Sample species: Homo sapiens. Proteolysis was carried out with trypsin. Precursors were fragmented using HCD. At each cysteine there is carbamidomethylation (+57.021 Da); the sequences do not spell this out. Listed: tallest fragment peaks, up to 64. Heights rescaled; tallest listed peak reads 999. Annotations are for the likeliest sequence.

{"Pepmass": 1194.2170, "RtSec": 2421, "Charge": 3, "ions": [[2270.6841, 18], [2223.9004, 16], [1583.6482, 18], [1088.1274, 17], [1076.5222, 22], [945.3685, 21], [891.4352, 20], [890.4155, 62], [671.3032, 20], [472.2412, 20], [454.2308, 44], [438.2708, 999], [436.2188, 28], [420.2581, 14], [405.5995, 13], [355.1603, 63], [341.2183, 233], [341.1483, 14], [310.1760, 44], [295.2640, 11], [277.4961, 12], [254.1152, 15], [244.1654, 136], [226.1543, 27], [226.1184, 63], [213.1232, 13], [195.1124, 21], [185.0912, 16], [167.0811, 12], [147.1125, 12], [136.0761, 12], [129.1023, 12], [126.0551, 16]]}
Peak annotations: 147.1125 y1, 244.1654 y2, 341.2183 y3, 438.2708 y4, 890.4155 y8, 1076.5222 y10, 129.1023 y1-H2O, 226.1543 y2-H2O, 420.2581 y4-H2O, 472.2412 b5-H2O, 167.0811 internal-PS-H2O, 185.0912 internal-PS, 195.1124 internal-PP, 226.1184 internal-PQ, 355.1603 internal-PQE, 671.3032 internal-PPPSYE, 136.0761 immonium Y
Peptide candidates:
#1 LSSTTPPPSYEEVTAPQESSSEEASVSYSDPPPK - low